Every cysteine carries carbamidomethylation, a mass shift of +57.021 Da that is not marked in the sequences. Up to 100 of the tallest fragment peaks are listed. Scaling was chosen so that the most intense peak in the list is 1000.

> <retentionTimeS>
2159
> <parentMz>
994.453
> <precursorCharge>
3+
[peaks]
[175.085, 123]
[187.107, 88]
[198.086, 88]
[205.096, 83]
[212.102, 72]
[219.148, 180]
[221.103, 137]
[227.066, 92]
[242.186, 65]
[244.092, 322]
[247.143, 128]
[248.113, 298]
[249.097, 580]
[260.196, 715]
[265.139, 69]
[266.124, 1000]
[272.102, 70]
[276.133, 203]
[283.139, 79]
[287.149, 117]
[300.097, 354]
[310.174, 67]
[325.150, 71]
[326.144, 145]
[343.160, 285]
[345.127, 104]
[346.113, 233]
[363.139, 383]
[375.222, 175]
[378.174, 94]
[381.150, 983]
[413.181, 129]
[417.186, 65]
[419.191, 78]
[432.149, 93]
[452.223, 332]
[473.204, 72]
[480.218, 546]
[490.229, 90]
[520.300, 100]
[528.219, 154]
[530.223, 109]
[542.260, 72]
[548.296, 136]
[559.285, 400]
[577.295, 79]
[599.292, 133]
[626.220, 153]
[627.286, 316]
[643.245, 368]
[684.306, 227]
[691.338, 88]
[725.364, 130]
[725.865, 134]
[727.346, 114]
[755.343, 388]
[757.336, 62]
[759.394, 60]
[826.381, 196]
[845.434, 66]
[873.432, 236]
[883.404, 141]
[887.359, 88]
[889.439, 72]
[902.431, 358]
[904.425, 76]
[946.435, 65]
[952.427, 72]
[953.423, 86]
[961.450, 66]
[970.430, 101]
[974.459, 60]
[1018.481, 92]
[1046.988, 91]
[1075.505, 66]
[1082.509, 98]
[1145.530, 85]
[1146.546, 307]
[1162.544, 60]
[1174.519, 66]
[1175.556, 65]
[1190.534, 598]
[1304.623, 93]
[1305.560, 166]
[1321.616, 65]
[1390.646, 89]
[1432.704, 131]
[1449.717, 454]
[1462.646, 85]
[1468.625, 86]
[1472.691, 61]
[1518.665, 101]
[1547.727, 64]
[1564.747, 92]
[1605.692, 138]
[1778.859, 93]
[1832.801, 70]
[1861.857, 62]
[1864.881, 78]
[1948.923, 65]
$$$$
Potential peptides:
- HQDVFGAAGSM[Oxidation]SGGVDFRPFPNNW[Oxidation]DIK (0.90)
Calculated monoisotopic mass: 2980.3562 Da | Explained intensity: 68% | Bond coverage: 19 of 26 | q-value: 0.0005 | From protein: Candidate esterase Carbohydrate esterase family 1 (Fjoh_4810, A5FAG7) | Protein's organism: Flavobacterium johnsoniae | Measured neutral mass: 2980.337 Da | Order not fixed by the main ion series: H1-Q2, G13-V15, F17-R18, P19-F20, P21-N22, I26-K27
Identified fragments:
- 260.196: y2
- 375.222: y3
- 577.295: y4
- 691.338: y5
- 902.431: y7
- 1146.546: y9
- 1449.717: y11
- 725.364: y11 2+
- 1564.747: y12
- 889.439: y15 2+
- 1864.881: y16
- 266.124: b2
- 381.150: b3
- 480.218: b4
- 627.286: b5
- 684.306: b6
- 755.343: b7
- 378.174: b7 2+
- 826.381: b8
- 883.404: b9
- 970.430: b10
- 242.186: y2-H2O
- 559.285: y4-H2O
- 1432.704: y11-NH3
- 1547.727: y12-NH3
- 248.113: b2-H2O
- 249.097: b2-NH3
- 363.139: b3-H2O
- 952.427: b10-H2O
- 452.223: a4
- 599.292: a5
- 727.346: a7
- 205.096: internal FG
- 212.102: internal PN
- 219.148: internal VF-CO
- 244.092: internal QD
- 247.143: internal VF
- 276.133: internal FGA
- 326.144: internal PNN
- 343.160: internal QDV
- 419.191: internal DVFG
- 432.149: internal NW[Oxidation]D
- 490.229: internal QDVF
- 528.219: internal PNNW[Oxidation]
- 548.296: internal FRPF
- 643.245: internal PNNW[Oxidation]D
- 725.865: y11 2+ isotope
- 953.423: b10-H2O isotope

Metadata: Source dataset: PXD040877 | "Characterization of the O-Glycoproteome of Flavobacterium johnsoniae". The sample analysed here came from Flavobacterium johnsoniae UW101. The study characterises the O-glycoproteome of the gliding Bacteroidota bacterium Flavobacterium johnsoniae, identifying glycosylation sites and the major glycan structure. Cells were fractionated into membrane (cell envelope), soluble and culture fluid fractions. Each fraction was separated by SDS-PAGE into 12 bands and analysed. The sample: strain: UW101; material: soluble fraction; extract: SDS-PAGE gel bands, trypsin digest. The proteins had been digested by trypsin. Data acquired on Orbitrap Fusion Lumos.